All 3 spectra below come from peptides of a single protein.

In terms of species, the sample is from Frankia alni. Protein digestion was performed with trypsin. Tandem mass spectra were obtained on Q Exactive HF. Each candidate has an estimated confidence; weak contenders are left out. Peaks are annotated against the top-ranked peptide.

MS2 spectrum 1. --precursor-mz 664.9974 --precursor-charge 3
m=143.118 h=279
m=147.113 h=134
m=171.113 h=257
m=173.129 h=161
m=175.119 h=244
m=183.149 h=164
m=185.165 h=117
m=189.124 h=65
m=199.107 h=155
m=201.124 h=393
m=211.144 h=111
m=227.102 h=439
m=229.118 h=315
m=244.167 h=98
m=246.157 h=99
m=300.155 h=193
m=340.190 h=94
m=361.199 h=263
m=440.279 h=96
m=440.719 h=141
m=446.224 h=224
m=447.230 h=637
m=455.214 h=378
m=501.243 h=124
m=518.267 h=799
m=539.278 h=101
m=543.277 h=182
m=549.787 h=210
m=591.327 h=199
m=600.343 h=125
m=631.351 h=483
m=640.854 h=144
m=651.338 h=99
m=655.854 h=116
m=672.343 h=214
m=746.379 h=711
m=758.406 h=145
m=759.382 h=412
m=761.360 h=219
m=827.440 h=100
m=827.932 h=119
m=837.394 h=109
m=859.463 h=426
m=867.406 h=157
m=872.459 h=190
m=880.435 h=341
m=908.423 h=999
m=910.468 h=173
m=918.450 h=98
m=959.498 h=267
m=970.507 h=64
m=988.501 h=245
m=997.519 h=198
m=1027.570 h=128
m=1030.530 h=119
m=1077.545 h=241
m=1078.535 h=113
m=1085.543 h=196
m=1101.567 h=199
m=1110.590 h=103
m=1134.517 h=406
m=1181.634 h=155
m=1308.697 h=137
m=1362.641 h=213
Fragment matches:
175.119 y1 +R
447.230 y4 +GNT
518.267 y5 +A
631.351 y6 +L
746.379 y7 +D
859.463 y8 +L
988.501 y9 +E
1085.543 y10 +P
543.277 y10(2+)
501.243 b5
761.360 b7 +PY
908.423 b8 +F
1134.517 b10 +PE
1362.641 b12 +LD
970.507 y9-18
880.435 y15-18(2+)
199.107 PE-28 internal
201.124 LD-28 internal
227.102 PE internal
229.118 LD internal
300.155 DLA internal
455.214 PELD internal
Proposed sequence: ASGERPYFPELDLAGNTR, probability 0.99

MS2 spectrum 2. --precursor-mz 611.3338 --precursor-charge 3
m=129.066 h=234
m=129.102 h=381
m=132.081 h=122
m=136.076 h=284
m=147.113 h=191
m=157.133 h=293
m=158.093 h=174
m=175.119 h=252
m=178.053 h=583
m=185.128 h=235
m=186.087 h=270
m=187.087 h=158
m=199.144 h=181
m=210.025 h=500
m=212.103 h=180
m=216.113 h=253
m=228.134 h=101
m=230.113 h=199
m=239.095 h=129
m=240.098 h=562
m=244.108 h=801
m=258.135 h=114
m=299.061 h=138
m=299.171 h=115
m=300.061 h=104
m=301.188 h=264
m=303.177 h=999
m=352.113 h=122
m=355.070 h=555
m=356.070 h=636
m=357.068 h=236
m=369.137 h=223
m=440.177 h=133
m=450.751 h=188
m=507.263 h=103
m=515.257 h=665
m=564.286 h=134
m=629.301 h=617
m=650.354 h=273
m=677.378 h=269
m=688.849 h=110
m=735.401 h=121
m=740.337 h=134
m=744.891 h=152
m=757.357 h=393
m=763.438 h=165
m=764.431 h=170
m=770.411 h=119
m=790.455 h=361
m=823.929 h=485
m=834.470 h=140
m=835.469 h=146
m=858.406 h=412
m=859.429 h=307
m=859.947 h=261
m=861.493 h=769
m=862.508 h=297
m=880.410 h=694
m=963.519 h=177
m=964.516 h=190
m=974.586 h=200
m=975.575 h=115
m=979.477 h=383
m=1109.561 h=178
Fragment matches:
175.119 y1 +R
303.177 y2 +Q
515.257 y4 +PD
258.135 y4(2+)
629.301 y5 +N
757.357 y6 +Q
858.406 y7 +T
186.087 b2 +NA
299.171 b3 +I
507.263 b5 +AH
564.286 b6 +G
677.378 b7 +L
790.455 b8 +L
861.493 b9 +A
974.586 b10 +L
740.337 y6-17
650.354 b13-18(2+)
158.093 a2
Proposed sequence: NAIAHGLLALTQNPDQR, probability 0.99

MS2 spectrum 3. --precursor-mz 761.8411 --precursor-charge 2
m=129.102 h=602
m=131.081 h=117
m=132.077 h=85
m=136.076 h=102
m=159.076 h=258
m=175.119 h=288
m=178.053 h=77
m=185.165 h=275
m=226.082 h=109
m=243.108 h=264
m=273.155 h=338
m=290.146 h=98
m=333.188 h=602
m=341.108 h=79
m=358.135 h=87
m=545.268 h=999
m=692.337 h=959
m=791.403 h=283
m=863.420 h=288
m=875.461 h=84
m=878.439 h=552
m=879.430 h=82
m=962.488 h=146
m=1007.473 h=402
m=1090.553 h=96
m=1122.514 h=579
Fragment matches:
175.119 y1 +R
333.188 y3 +GT
545.268 y5 +PD
692.337 y6 +F
791.403 y7 +V
878.439 y8 +S
1007.473 y9 +E
1122.514 y10 +D
159.076 b2 +SA
131.081 a2
243.108 NQ internal
358.135 NQD internal
Proposed sequence: SANQDESVFPDGTR, probability 0.99

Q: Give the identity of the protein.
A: Cytochrome P450 (FRAAL3377, Q0RKD7).

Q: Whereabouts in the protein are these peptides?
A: ASGERPYFPELDLAGNTR (31-48), NAIAHGLLALTQNPDQR (258-274), SANQDESVFPDGTR (330-343).

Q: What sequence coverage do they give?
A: Coverage by residue: 49 of 420 (12%).